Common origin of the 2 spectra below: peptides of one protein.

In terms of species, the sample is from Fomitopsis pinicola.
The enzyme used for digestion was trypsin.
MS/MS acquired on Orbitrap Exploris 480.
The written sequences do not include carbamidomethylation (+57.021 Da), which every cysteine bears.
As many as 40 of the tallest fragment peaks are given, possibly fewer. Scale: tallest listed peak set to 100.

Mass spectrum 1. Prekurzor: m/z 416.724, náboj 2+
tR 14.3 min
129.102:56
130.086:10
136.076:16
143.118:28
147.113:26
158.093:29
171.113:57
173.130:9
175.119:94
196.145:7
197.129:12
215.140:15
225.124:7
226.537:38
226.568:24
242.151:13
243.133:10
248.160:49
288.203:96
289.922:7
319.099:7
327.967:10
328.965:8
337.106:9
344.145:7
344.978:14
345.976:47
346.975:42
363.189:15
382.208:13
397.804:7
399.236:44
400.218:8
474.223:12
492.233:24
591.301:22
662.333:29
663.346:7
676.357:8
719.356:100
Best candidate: LGAVEDTK
Confidence: very strong, 99%
Assigned peaks:
129.102:56 y1-18
130.086:10 y1-17
136.076:16 n/a
143.118:28 a2
147.113:26 y1
158.093:29 n/a
171.113:57 b2
173.130:9 n/a
175.119:94 n/a
196.145:7 n/a
197.129:12 n/a
215.140:15 n/a
225.124:7 n/a
226.537:38 n/a
226.568:24 n/a
242.151:13 b3
243.133:10 n/a
248.160:49 y2
288.203:96 n/a
289.922:7 n/a
319.099:7 n/a
327.967:10 n/a
328.965:8 n/a
337.106:9 n/a
344.145:7 int VED
344.978:14 n/a
345.976:47 n/a
346.975:42 n/a
363.189:15 y3
382.208:13 n/a
397.804:7 n/a
399.236:44 n/a
400.218:8 n/a
474.223:12 y4-18
492.233:24 y4
591.301:22 y5
662.333:29 y6
663.346:7 n/a
676.357:8 n/a
719.356:100 y7

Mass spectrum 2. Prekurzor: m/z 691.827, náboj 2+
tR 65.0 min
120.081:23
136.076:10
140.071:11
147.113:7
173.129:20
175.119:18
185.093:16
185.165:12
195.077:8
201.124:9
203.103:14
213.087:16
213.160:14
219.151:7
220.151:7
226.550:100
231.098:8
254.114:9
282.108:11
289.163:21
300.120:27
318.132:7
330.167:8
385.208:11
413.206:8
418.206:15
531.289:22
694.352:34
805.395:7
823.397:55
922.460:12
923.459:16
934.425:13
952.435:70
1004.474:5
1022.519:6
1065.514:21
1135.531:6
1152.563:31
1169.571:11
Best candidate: ETSLEEYLENR
Confidence: very strong, 99%
Assigned peaks:
120.081:23 n/a
136.076:10 imm Y
140.071:11 n/a
147.113:7 n/a
173.129:20 int SL-28
175.119:18 y1
185.093:16 n/a
185.165:12 n/a
195.077:8 n/a
201.124:9 int SL
203.103:14 a2
213.087:16 b2-18
213.160:14 n/a
219.151:7 n/a
220.151:7 n/a
226.550:100 n/a
231.098:8 b2
254.114:9 n/a
282.108:11 n/a
289.163:21 y2
300.120:27 b3-18
318.132:7 b3
330.167:8 int SLE
385.208:11 n/a
413.206:8 b4-18
418.206:15 y3
531.289:22 y4
694.352:34 y5
805.395:7 y6-18
823.397:55 y6
922.460:12 n/a
923.459:16 n/a
934.425:13 y7-18
952.435:70 y7
1004.474:5 n/a
1022.519:6 n/a
1065.514:21 y8
1135.531:6 y9-17
1152.563:31 y9
1169.571:11 n/a

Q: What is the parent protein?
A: Histidine kinase/HSP90-like ATPase domain-containing protein (FOMPIDRAFT_1022261, S8EHG1, Fomitopsis schrenkii).

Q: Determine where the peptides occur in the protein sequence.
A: LGAVEDTK (462-469), ETSLEEYLENR (487-497).

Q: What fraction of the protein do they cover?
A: Coverage by residue: 19 of 800 (2%).